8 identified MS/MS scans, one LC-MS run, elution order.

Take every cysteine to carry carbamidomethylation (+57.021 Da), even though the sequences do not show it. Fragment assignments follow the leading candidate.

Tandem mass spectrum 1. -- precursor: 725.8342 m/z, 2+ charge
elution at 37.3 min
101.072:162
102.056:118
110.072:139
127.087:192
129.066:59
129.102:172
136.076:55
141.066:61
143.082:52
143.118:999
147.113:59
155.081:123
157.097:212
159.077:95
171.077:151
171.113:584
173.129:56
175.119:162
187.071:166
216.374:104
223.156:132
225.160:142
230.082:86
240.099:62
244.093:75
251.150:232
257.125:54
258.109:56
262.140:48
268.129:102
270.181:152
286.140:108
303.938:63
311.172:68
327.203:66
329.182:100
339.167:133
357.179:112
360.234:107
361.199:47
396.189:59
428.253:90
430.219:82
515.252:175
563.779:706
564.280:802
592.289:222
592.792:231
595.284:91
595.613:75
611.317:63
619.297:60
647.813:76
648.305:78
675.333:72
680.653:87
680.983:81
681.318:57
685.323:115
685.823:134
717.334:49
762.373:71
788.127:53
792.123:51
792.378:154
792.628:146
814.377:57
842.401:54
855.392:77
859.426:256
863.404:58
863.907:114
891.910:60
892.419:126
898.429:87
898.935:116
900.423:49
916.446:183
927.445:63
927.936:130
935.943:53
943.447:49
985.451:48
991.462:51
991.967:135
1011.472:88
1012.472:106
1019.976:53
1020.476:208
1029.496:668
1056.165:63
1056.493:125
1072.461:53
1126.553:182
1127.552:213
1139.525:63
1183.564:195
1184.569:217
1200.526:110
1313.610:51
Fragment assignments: y1 +K at 147.11 | y2 +D at 262.14 | y9 at 1072.46 | y10 +Q at 1200.53 | y11 +L at 1313.61 | b2 +HL at 251.15 | b7 at 900.42 | y1-H2O at 129.10 | y11-H2O 2+ at 648.31 | b3-H2O at 361.20 | a2 at 223.16 | Q immonium at 101.07 | E immonium at 102.06 | H immonium at 110.07 | Y immonium at 136.08
Matches: {"HLQQTYEASMDK": "90%"}
Molecular formula: C61H95N17O22S; Intensity explained: 11%; From protein: Myocardial zonula adherens protein (Myzap, Q3UIJ9); Order not fixed by the main ion series: Q4-E7, A8-M10

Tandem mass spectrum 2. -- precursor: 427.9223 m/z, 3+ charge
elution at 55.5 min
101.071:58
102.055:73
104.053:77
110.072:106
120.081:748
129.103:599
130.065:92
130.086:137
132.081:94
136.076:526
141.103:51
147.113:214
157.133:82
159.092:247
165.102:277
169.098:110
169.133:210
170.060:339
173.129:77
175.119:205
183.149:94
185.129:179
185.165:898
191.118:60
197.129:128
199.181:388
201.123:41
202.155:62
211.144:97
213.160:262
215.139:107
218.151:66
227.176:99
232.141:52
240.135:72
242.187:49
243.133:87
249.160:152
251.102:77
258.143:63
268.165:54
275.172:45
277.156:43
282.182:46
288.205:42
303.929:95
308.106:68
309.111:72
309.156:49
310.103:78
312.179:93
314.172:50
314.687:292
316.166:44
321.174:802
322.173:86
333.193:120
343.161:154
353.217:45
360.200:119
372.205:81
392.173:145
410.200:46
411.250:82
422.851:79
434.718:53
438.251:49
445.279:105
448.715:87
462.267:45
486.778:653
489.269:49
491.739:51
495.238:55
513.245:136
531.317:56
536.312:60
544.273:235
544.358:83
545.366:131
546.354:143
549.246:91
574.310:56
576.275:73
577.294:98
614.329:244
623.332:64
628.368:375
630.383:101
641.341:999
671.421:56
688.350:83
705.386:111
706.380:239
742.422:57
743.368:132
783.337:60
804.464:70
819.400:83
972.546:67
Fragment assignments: y1 +R at 175.12 | y4 +TVS at 462.27 | y5 +D at 577.29 | y6 +K at 705.39 | y7 +V at 804.46 | y8 2+ +A at 438.25 | y9 +P at 972.55 | y9 2+ at 486.78 | y10 2+ +V at 536.31 | b2 +LP at 211.14 | a2 at 183.15
Matches: {"LPVPAVKDTVSR": "90%"}
Molecular formula: C57H100N16O17; Intensity explained: 10%; From protein: Carnitine O-palmitoyltransferase 1, liver isoform (Cpt1a, P97742); Order not fixed by the main ion series: L1-P2, T9-S11

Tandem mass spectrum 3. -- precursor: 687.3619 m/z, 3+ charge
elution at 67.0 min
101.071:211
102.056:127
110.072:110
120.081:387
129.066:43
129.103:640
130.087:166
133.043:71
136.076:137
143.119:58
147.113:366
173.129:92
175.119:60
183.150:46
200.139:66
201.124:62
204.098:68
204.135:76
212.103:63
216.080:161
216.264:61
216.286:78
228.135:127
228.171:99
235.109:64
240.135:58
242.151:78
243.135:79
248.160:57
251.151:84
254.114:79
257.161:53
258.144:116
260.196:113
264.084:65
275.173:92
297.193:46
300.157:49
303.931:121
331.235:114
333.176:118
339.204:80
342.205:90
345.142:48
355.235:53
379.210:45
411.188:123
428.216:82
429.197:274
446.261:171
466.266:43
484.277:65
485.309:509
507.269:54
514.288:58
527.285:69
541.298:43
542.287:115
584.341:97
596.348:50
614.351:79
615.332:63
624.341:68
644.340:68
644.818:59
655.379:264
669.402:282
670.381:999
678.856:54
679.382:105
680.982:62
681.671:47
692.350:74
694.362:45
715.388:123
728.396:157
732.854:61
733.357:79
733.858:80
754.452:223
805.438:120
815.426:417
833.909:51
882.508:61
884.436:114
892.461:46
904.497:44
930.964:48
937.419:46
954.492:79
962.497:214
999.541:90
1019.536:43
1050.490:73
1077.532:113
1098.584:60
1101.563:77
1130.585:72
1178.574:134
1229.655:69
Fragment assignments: y1 +K at 147.11 | y2 +Q at 275.17 | y4 +PL at 485.31 | y5 +E at 614.35 | y6 +N at 728.40 | y7 +S at 815.43 | y8 +F at 962.50 | y9 +D at 1077.53 | y10 +T at 1178.57 | b2 +VK at 228.17 | b5 +NLE at 584.34 | b6 +A at 655.38 | b7 +V at 754.45 | b8 +Q at 882.51 | b10 +TD at 1098.58 | y1-H2O at 129.10 | y1-NH3 at 130.09 | y2-H2O at 257.16 | y2-NH3 at 258.14 | y5-H2O at 596.35 | y11-H2O 2+ at 644.82 | int EAV at 300.16 | int PLQ at 339.20 | int QTD at 345.14 | int NLEA at 428.22 | Q immonium at 101.07 | E immonium at 102.06 | F immonium at 120.08
Matches: {"VKNLEAVQTDFSNEPLQK": "99%"}
Molecular formula: C90H146N24O31; Intensity explained: 42%; From protein: Guanine nucleotide-exchange factor SEC12 (Preb, Q9WUQ2); Order not fixed by the main ion series: V1-K2, N3-E5, P15-L16

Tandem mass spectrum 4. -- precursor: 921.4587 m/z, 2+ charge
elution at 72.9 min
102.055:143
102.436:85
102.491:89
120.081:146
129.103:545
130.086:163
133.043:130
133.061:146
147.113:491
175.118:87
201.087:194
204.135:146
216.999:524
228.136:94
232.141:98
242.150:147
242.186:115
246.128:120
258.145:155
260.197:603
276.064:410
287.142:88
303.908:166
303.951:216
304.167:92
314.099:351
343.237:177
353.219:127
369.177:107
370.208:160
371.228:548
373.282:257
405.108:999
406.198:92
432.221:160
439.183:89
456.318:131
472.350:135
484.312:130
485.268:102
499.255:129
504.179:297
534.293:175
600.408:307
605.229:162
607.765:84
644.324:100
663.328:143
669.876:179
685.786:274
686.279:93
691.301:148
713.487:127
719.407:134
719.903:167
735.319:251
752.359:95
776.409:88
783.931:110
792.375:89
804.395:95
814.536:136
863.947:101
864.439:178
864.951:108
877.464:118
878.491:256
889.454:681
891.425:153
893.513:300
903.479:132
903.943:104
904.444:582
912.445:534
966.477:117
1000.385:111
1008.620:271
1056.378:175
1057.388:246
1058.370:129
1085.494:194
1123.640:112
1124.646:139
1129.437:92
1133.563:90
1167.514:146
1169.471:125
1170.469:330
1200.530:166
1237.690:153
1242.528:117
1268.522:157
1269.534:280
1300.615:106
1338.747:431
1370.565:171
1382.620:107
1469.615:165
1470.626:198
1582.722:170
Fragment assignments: y1 +K at 147.11 | y2 +L at 260.20 | y3 +I at 373.28 | y4 +V at 472.35 | y5 +Q at 600.41 | y6 +I at 713.49 | y7 +T at 814.54 | y9 +GH at 1008.62 | y10 +D at 1123.64 | y11 +N at 1237.69 | y12 +T at 1338.75 | y12 2+ at 669.88 | y13 2+ +V at 719.41 | y14 2+ +E at 783.93 | y15 2+ +C at 863.95 | b2 +DC at 276.06 | b3 +E at 405.11 | b4 +V at 504.18 | b5 +T at 605.23 | b10 at 1129.44 | b12 +IQ at 1370.57 | b12 2+ at 685.79 | b13 +V at 1469.62 | b13 2+ at 735.32 | b14 +I at 1582.72 | y1-H2O at 129.10 | y1-NH3 at 130.09 | y2-H2O at 242.19 | parent-H2O 2+ at 912.45 | E immonium at 102.06 | C(cam) immonium at 133.04 | y13 2+ iso1 at 719.90 | y10 iso1 at 1124.65 | b13 iso1 at 1470.63
Matches: {"DCEVTNDGHTIQVILK": "99%"}
Molecular formula: C77H128N22O28S; Intensity explained: 44%; From protein: Carbonic anhydrase-related protein (Ca8, P28651); Order not fixed by the main ion series: G8-H9

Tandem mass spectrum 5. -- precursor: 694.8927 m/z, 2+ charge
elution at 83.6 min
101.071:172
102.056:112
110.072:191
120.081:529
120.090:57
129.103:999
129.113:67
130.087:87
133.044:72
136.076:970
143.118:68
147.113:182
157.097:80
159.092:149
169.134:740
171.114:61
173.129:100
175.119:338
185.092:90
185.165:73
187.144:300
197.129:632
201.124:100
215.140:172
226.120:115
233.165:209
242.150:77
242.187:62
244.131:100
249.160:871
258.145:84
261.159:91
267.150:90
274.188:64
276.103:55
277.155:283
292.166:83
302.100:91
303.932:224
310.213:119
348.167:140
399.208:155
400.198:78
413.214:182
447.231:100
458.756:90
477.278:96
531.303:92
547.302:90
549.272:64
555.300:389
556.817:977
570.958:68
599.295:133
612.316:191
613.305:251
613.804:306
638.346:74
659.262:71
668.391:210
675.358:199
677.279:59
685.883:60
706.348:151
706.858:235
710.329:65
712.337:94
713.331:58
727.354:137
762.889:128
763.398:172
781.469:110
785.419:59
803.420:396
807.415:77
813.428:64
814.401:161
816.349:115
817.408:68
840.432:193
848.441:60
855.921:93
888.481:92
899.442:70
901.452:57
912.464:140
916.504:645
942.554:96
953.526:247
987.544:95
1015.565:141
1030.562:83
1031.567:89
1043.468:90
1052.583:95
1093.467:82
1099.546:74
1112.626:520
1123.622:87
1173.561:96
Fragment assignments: y1 +R at 175.12 | y2 +V at 274.19 | y4 +CL at 547.30 | y5 +Q at 675.36 | y6 +Q at 803.42 | y7 +L at 916.50 | y7 2+ at 458.76 | y8 +V at 1015.57 | y9 +P at 1112.63 | y9 2+ at 556.82 | y10 2+ +Y at 638.35 | b2 +LY at 277.16 | a2 at 249.16 | parent-H2O 2+ at 685.88 | int PVL at 310.21 | Q immonium at 101.07 | R immonium at 129.11 | C(cam) immonium at 133.04 | Y immonium at 136.08
Matches: {"LYPVLQQCLVR": "99%"}
Molecular formula: C63H105N17O16S; Intensity explained: 34%; From protein: Exosome complex component MTR3 (Exosc6, Q8BTW3); Order not fixed by the main ion series: C8-L9
Likely interfering peptide: IFPVSGESGSDVQLLGVSHR (3+, m/z 695.37): b2 at 261.16 | y3 at 399.21 | y5 at 555.30 | y7 at 781.47 | b8 at 817.41 | y10 at 1123.62

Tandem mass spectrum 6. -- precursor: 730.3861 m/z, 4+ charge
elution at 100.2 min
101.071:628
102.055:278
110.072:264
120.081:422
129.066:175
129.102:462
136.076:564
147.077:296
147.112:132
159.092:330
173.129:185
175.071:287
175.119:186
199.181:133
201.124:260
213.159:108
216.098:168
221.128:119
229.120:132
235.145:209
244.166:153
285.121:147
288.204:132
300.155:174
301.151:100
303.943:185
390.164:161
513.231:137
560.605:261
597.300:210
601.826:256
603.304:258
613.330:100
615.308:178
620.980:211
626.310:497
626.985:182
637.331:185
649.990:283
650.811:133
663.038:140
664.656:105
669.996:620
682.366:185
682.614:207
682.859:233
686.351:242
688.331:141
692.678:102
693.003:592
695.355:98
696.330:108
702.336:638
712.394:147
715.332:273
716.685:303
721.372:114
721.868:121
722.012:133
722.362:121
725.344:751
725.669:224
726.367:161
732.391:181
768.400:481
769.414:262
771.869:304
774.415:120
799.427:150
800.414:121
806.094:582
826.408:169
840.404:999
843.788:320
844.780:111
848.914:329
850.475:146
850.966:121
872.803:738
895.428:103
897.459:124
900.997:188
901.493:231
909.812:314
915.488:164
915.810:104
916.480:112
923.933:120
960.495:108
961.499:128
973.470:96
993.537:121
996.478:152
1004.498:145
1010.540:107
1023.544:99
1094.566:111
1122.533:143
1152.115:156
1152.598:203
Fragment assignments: y1 +K at 147.11 | y2 +P at 244.17 | y6 at 613.33 | y12 2+ at 712.39 | y14 2+ +YL at 850.48 | y15 2+ +T at 901.00 | y17 2+ +GK at 993.54 | y19 2+ +SD at 1094.57 | y20 2+ +D at 1152.12 | y20 3+ at 768.40 | y21 3+ +L at 806.09 | y22 3+ +L at 843.79 | y23 3+ +S at 872.80 | y24 3+ +Q at 915.49 | b2 +SS at 175.07 | b4 +QS at 390.16 | y1-H2O at 129.10 | y4-H2O 2+ at 221.13 | b3-H2O at 285.12 | a2 at 147.08 | int DGK at 301.15 | Q immonium at 101.07 | Y immonium at 136.08 | W immonium at 159.09 | y15 2+ iso1 at 901.49
Matches: {"SSQSLLDSDGKTYLNWLLQRPGQSPK": "90%"}
Molecular formula: C128H204N36O42; Intensity explained: 30%; Order not fixed by the main ion series: S8-D9, G10-K11, Y13-L14, N15-R20, P21-S24

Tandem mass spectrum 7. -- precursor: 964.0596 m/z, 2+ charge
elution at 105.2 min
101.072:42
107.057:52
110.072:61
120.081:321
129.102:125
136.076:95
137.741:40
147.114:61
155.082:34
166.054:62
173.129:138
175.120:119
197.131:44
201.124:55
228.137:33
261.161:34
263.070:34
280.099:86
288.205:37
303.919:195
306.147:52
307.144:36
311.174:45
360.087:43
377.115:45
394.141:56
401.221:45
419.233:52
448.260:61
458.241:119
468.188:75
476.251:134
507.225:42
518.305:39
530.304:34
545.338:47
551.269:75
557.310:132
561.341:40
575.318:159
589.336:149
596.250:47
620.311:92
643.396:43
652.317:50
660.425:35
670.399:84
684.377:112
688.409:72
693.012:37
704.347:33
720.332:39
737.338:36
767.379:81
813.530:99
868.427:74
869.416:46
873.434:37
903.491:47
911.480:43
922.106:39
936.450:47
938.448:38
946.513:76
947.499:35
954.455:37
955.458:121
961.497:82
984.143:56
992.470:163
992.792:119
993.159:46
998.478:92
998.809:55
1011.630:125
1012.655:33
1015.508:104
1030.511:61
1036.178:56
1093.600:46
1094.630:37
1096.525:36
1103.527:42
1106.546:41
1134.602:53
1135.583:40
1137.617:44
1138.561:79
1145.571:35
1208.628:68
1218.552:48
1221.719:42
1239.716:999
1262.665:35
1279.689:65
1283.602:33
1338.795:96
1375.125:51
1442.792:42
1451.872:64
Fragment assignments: y1 +K at 147.11 | y8 at 813.53 | y10 +PT at 1011.63 | y12 +PM at 1239.72 | y13 +V at 1338.80 | y14 +L at 1451.87 | b5 at 476.25 | b6 +L at 589.34 | b7 +V at 688.41 | y1-H2O at 129.10 | y12-H2O at 1221.72 | b4-H2O at 311.17 | b5-H2O at 458.24 | b7-H2O at 670.40 | a5 at 448.26 | a6 at 561.34 | int SAF at 306.15 | int ISAF at 419.23 | F immonium at 120.08
Matches: {"GISAFLVPMPTPGLTLGKK": "90%"}
Molecular formula: C90H151N21O23S; Intensity explained: 36%; From protein: Short-chain specific acyl-CoA dehydrogenase, mitochondrial (Acads, Q07417); Order not fixed by the main ion series: G1-F5, P8-M9, P10-T11, P12-K18

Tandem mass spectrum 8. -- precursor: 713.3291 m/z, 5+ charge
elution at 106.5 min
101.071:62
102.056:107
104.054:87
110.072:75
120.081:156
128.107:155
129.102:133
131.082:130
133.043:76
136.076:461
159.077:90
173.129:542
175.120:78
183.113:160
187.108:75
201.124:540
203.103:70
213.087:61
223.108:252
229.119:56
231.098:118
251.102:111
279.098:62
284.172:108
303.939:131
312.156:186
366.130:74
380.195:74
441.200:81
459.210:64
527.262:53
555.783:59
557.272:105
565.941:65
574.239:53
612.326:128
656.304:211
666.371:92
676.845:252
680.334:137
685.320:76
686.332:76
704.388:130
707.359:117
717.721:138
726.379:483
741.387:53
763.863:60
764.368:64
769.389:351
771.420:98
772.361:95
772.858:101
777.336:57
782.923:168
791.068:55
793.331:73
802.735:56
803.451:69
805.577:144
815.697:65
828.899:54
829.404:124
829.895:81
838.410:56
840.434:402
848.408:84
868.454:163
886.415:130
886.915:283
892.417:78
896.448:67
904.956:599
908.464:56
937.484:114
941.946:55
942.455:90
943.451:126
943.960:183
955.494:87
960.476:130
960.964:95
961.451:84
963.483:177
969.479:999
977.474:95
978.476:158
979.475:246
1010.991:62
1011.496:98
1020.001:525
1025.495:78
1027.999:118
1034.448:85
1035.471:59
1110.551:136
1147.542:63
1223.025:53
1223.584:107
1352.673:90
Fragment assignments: y2 +HK at 284.17 | y5 +SAD at 557.27 | y6 +Q at 685.32 | y9 +EGY at 1034.45 | y10 +L at 1147.54 | y13 2+ +HEI at 763.86 | y16 2+ +NEI at 941.95 | y17 2+ +A at 977.47 | y18 2+ +T at 1028.00 | y20 3+ +DC at 777.34 | y21 2+ +D at 1223.03 | y21 3+ at 815.70 | b3 +ELH at 380.20 | b4 +F at 527.26 | b5 +E at 656.30 | b6 +I at 769.39 | b7 +V at 868.45 | b8 +S at 955.49 | y1-H2O at 129.10 | y12-H2O 2+ at 686.33 | b8-H2O at 937.48 | a1 at 102.06 | Q immonium at 101.07 | H immonium at 110.07 | F immonium at 120.08 | C(cam) immonium at 133.04 | Y immonium at 136.08 | y13 2+ iso1 at 764.37 | y16 2+ iso1 at 942.46
Matches: {"ELHFEIVSYDDCTANEIHEILEGYQSADHK": "98%"}
Molecular formula: C155H228N40O55S; Intensity explained: 23%; From protein: Caspase-8 (Casp8, O89110); Order not fixed by the main ion series: E1-H3, D11-C12, N15-I17, H18-I20, E22-Y24, S26-D28, H29-K30
Likely interfering peptide: VTEEDIVELFCVCGALKR (3+, m/z 713.36): y1 at 175.12 | b2 at 201.12 | b4 at 459.21 | b5 at 574.24 | y6 at 704.39 | y7 at 803.45 | y8 at 963.48 | y9 at 1110.55

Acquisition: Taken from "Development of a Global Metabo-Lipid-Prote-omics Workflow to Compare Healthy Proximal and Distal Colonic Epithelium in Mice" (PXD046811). Sample species: Mus musculus. Sample conditions: genotype: wild type; health: healthy. Protease used: trypsin. MS/MS on Q Exactive HF-X, fragmentation by HCD.